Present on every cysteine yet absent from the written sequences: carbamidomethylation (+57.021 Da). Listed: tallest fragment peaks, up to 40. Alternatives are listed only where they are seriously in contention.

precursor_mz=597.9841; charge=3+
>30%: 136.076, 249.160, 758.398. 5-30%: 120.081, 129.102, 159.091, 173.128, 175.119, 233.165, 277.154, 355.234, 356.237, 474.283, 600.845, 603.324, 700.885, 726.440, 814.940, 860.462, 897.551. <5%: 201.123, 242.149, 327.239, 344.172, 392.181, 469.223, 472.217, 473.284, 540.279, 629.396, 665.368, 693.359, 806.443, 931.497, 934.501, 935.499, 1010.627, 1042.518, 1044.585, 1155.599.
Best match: YLDAERLASAVELWR (prob. 99%)
Share of listed intensity explained: 73%
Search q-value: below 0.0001
Matched peaks: 136.08 imm(Y); 159.09 imm(W); 175.12 y1+; 249.16 a2+; 277.15 b2+; 344.17 y2-NH3+; 392.18 b3+; 472.22 internal DAER; 474.28 y3+; 600.85 y10++; 603.32 y4+; 665.37 y11++; 700.89 y12++; 758.40 y13++; 814.94 y14++; 860.46 y7+; 931.50 y8+; 1044.59 y9+

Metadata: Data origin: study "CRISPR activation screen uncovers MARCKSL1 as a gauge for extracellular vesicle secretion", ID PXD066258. Organism: Homo sapiens. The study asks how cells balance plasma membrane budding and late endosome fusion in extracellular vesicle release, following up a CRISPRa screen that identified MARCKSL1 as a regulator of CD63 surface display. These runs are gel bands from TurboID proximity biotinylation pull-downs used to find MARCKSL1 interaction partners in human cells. Digestion enzyme: trypsin. Tandem mass spectra were obtained by HCD.